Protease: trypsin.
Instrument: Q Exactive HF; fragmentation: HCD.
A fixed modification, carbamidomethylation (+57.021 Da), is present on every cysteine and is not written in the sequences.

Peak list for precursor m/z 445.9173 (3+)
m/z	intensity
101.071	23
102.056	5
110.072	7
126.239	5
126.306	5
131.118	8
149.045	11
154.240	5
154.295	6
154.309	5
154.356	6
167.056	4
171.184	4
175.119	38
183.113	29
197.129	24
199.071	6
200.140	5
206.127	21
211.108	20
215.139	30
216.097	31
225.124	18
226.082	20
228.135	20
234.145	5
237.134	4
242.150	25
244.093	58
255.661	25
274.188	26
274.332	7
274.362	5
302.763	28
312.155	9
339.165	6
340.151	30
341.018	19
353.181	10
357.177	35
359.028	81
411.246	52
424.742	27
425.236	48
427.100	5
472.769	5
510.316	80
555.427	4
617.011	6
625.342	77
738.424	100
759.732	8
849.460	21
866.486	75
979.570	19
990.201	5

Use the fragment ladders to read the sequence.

At charge 3+, a precursor m/z of 445.9173 gives a neutral mass of 1334.730 Da.

y ladder, starting at 19.018 for water plus a proton, read from the C-terminus:
y1 175.119: +156.101 = R
y2 274.188: +99.069 = V
y3 411.246: +137.058 = H
y4 510.316: +99.070 = V
y5 625.342: +115.026 = D
y6 738.424: +113.082 = L/I
y7 866.486: +128.062 = Q
y8 979.570: +113.084 = L/I
From the end of the y ladder to the whole peptide (MH+): 356.17 = a stretch of undetermined residues

b series, N-terminal residue first, counted from a proton (1.007):
b2 228.135: +227.128 = perhaps A + R, or L/I + N, or Q + V (order unknown)
b3 357.177: +129.042 = E

Together the steps give [227.128 Da]ELQLDVHVR, with each open stretch written as its mass. L stands for leucine or isoleucine, which have the same mass.

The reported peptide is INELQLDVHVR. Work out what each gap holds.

IN accounts for the 227.128 gap (calc. 227.127).
The peptide's calculated mass is 1334.731 Da.

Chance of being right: 0.99
Identified fragments: 738.424 y6; 510.316 y4; 625.342 y5; 866.486 y7; 244.093 internal-NE; 411.246 y3; 425.236 y7-NH3++; 175.119 y1; 357.177 b3; 216.097 internal-NE-CO; 340.151 b3-NH3; 424.742 y7-H2O++; 274.188 y2; 242.150 internal-LQ; 255.661 y4++; 101.071 immonium Q; 849.460 y7-NH3; 206.127 y3++; 226.082 internal-NE-H2O; 228.135 b2; 211.108 b2-NH3; 979.570 y8; 110.072 immonium H; 339.165 b3-H2O; 102.056 immonium E; 200.140 a2; 237.134 internal-VH